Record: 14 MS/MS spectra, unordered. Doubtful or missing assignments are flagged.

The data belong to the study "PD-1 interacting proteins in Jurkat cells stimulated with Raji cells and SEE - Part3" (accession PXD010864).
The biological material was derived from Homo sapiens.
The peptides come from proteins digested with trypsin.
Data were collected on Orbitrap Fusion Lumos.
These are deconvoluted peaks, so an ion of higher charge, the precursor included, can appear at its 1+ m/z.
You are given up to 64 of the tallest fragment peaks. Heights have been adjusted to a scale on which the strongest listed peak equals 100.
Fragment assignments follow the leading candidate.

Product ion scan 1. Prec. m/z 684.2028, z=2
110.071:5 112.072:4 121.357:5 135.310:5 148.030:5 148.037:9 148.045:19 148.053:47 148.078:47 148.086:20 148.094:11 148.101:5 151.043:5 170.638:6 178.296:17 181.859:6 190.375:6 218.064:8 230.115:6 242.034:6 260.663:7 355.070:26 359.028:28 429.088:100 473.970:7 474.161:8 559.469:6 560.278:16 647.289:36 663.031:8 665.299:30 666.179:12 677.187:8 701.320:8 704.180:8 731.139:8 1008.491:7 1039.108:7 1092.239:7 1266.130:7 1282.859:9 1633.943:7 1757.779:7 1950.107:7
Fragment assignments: no ion series assigned
What it could be: unassigned

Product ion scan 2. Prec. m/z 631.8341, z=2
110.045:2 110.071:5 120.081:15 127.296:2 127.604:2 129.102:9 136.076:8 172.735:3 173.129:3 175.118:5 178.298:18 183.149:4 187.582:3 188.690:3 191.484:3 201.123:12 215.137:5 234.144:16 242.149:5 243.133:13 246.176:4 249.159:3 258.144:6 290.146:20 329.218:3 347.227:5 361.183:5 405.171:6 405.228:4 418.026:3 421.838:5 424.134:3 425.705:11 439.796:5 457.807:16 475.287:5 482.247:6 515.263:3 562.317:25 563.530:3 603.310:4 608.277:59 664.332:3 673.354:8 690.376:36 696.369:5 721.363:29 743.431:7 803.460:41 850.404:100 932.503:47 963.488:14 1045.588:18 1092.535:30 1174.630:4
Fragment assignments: no ion series assigned
What it could be: unidentified

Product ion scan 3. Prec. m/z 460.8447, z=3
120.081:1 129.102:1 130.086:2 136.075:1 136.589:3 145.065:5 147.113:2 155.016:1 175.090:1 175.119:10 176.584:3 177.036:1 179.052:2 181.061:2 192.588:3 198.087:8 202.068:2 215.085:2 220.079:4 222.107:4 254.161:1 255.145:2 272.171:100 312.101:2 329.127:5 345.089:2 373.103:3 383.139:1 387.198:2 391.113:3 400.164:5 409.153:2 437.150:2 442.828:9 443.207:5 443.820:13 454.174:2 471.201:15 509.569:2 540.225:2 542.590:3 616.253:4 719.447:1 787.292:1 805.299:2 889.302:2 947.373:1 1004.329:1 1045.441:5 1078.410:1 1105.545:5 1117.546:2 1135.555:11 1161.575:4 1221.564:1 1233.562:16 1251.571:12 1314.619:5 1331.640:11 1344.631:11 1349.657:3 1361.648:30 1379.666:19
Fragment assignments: no ion series assigned
What it could be: no reliable match

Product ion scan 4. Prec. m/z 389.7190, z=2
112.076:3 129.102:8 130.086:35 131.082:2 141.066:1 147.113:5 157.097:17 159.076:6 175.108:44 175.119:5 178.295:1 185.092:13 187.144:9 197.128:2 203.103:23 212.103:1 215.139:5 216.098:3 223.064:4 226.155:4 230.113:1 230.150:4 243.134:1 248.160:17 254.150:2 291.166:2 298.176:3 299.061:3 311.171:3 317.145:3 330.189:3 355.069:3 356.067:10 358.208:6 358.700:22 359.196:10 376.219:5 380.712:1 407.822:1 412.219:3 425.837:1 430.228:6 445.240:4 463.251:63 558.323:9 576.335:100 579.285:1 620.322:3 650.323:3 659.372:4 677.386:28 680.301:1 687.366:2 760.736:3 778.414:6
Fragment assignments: y1+ +K (147.113); y2+ +T (248.160); y3+ +Q (376.219); y4+ +S (463.251); y5+ +L (576.335); y6+ +T (677.386); b2+ +TT (203.103); y1-H2O+ (129.102); y1-NH3+ (130.086); y2-H2O+ (230.150); y3-H2O+ (358.208); y3-NH3+ (359.196); y4-H2O+ (445.240); y5-H2O+ (558.323); y6-H2O+ (659.372); y6-H2O++ (330.189); b2-H2O+ (185.092); b3-H2O+ (298.176); a2+ (175.108); precursor-H2O++ (380.712); internal TL-CO (187.144); internal TL-H2O (197.128); internal QT-H2O (212.103); internal TL (215.139); internal SQ (216.098); internal QT (230.113); internal SQT (317.145); internal TLSQ (430.228)
What it could be:
  TTLSQTK, 98%
Modifications: none
Intensity explained: 79%
Cleavages seen: 6 of 6

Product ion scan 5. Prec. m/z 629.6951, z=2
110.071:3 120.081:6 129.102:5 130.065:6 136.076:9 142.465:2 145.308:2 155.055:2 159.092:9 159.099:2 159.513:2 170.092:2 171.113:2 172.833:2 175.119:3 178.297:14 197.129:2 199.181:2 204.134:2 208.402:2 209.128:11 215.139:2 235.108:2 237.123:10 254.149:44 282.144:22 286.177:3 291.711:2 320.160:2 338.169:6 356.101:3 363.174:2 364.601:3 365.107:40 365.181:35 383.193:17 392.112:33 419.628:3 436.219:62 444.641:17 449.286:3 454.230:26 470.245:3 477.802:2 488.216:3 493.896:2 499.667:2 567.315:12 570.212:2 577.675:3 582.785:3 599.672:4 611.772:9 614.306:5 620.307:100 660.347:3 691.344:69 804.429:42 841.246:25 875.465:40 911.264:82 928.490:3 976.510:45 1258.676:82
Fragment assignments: no ion series assigned
What it could be: unidentified

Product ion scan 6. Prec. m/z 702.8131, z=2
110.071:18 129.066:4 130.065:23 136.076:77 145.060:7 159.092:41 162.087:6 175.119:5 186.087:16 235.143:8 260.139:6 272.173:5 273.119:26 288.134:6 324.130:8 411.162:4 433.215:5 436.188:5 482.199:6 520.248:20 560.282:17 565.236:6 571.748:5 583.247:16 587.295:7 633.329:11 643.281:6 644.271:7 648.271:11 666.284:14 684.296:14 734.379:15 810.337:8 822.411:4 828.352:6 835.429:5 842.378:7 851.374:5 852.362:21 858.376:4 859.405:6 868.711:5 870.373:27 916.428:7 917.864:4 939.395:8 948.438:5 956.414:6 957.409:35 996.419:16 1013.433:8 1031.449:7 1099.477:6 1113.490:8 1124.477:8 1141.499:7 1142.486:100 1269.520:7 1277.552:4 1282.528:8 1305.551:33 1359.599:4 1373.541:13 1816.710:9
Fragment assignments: no ion series assigned
What it could be: no peptide assigned

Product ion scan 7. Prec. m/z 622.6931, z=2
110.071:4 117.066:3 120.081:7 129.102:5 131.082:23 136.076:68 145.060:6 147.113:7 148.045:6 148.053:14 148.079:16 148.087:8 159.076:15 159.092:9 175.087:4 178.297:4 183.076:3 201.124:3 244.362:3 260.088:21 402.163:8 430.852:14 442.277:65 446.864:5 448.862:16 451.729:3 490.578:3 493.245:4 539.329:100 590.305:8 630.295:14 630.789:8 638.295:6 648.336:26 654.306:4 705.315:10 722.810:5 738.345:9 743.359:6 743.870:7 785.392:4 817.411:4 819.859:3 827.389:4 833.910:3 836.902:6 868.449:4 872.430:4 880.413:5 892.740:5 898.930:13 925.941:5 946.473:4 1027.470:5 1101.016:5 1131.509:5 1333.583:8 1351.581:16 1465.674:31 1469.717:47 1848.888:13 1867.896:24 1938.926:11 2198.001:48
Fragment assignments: no ion series assigned
What it could be: unknown

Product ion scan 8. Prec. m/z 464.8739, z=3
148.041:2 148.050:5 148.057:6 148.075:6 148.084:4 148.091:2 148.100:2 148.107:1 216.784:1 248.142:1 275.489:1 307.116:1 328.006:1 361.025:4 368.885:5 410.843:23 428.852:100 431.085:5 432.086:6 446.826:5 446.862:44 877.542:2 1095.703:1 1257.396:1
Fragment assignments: no ion series assigned
What it could be: unknown

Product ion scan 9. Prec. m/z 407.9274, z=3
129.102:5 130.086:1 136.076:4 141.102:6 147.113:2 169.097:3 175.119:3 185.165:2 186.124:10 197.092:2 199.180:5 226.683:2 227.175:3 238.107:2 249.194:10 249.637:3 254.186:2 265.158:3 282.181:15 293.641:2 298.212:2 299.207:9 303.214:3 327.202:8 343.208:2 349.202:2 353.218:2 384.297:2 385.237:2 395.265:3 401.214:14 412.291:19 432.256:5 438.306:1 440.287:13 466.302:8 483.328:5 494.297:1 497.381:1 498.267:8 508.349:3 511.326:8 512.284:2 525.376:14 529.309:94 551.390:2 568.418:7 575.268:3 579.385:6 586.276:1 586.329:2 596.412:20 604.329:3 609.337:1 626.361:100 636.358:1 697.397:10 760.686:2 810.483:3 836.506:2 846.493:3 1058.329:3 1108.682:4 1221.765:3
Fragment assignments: y1+ +K (147.113); y2+ +R (303.214); y10+ (1108.682); b3+ +LAP (282.181); b4+ +L (395.265); y1-H2O+ (129.102); y1-NH3+ (130.086); y7-NH3+ (810.483); a3+ (254.186); precursor+ (1221.765)
What it could be:
  LAPLTTPKPRK, 70%

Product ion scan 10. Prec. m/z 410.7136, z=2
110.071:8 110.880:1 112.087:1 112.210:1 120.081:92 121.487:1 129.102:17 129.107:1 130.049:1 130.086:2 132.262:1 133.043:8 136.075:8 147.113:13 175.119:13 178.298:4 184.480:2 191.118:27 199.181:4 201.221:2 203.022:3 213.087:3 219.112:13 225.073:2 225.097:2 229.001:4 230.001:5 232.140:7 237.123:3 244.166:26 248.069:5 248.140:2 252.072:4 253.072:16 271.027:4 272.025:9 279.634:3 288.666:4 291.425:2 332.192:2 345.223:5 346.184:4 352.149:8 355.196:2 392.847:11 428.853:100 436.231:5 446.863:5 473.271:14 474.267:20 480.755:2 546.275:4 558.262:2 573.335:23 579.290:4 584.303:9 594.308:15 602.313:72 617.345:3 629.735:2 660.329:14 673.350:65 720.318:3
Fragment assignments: y1+ +K (147.113); y2+ +P (244.166); y4+ +TQ (473.271); y5+ +E (602.313); y6+ +A (673.350); b2+ +FA (219.112); y1-H2O+ (129.102); y1-NH3+ (130.086); y3-NH3+ (355.196); y5-H2O+ (584.303); a2+ (191.118); imm F (120.081)
What it could be:
  FAETQPK, 80%

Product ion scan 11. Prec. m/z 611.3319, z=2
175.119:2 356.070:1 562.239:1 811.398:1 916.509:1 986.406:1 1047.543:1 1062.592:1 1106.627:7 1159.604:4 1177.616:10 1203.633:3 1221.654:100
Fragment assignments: no ion series assigned
What it could be: unassigned

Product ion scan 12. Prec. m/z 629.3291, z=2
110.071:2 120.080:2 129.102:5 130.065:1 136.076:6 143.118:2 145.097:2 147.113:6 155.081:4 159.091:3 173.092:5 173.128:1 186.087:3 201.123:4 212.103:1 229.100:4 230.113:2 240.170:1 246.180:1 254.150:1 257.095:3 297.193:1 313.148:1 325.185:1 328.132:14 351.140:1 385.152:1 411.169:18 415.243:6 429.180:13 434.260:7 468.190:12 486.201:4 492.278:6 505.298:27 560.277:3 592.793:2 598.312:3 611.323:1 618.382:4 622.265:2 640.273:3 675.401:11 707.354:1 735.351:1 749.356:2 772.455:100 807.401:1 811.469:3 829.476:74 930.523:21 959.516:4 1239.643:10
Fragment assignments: no ion series assigned
What it could be: no confident match

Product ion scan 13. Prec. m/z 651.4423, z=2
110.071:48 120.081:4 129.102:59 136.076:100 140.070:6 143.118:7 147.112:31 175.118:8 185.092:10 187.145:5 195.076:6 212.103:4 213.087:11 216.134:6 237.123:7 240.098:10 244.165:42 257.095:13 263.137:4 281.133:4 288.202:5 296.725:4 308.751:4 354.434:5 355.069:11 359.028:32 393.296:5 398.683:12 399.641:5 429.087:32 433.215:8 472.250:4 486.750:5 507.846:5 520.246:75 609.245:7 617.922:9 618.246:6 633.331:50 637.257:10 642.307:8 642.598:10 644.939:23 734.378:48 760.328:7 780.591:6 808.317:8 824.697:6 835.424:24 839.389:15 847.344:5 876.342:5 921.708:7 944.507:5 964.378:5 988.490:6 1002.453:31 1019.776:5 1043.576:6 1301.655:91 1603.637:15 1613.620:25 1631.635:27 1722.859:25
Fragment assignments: no ion series assigned
What it could be: unassigned

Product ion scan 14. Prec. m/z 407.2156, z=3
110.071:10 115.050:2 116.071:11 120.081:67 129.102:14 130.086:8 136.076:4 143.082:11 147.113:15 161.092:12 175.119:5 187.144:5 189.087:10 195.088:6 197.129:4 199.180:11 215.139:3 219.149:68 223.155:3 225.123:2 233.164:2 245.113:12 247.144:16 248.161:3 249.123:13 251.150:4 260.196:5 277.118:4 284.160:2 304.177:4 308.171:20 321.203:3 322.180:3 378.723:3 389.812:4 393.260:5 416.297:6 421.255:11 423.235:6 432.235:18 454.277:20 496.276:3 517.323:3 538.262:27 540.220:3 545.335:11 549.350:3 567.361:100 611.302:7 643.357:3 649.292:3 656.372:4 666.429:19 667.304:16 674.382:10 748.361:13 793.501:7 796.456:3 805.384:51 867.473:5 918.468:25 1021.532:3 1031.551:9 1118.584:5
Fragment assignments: y1+ +R (175.119); y8+ (1021.532); y9+ +P (1118.584); imm H (110.071)
What it could be:
  TPGWHQLQPR, 25%
  MNANKDERLK via the M+1 peak, 15%
The evidence is split between these peptides.